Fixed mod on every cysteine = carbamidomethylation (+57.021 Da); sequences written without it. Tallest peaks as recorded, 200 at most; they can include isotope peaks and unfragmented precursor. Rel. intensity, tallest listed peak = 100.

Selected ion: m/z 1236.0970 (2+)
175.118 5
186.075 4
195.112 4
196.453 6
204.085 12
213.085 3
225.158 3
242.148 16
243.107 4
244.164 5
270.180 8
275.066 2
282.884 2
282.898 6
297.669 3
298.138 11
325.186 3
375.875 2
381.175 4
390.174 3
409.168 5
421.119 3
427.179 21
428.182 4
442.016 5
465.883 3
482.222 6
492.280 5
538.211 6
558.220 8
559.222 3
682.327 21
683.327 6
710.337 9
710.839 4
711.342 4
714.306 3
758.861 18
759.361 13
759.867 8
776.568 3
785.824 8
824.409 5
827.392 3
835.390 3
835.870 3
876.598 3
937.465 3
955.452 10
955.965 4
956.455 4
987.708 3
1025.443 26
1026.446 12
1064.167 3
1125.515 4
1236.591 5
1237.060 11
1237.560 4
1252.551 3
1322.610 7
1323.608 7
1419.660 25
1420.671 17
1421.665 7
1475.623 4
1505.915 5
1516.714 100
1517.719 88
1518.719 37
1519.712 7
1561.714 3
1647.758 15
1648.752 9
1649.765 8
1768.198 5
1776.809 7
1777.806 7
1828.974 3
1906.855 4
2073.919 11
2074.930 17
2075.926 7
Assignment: GVIQPAEEMPPPTVPMDYSWAR
Confidence in the match: fairly confident, 90%
Modified residues: none; Chemical formula: C111H167N27O33S2; Monoisotopic mass: 2470.1661 Da; Error: +5.4 ppm; Backbone bonds with an ion: 10 of 21; Protein match: ATP-citrate synthase (ACLY, A0A671XM43); Organism: Sparus aurata; Neutral mass: 2470.179 Da
Peak annotations:
- y1, 175.118
- y5, 682.327
- y8, 1025.443
- y11, 1322.610
- y12, 1419.660
- y12++, 710.337
- y13, 1516.714
- y13++, 758.861
- y14, 1647.758
- y15, 1776.809
- y18, 2073.919
- b3, 270.180
- b8, 824.409
- b9, 955.452
- PP internal, 195.112
- IQ internal, 242.148
- PAE internal, 298.138
- PAEE internal, 427.179
- PPPTV internal, 492.280
- PAEEM internal, 558.220
- PAEE internal M+1, 428.182
- PAEEM internal M+1, 559.222
- y5 M+1, 683.327
- y12++ M+1, 710.839
- y12++ M+2, 711.342
- y13++ M+1, 759.361
- y13++ M+2, 759.867
- b9 M+1, 956.455
- y8 M+1, 1026.446
- y11 M+1, 1323.608
- y12 M+1, 1420.671
- y12 M+2, 1421.665
- y13 M+1, 1517.719
- y13 M+2, 1518.719
- y13 M+3, 1519.712
- y14 M+1, 1648.752
- y14 M+2, 1649.765
- y15 M+1, 1777.806
- y18 M+1, 2074.930
- y18 M+2, 2075.926

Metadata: The biological source of the sample is Sparus aurata. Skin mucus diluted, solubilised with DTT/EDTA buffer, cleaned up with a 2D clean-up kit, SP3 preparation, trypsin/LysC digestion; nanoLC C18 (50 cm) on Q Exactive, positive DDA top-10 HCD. Sample details: material: skin mucus; treatment: hypoxia. For digestion, trypsin was used. MS used: Q Exactive.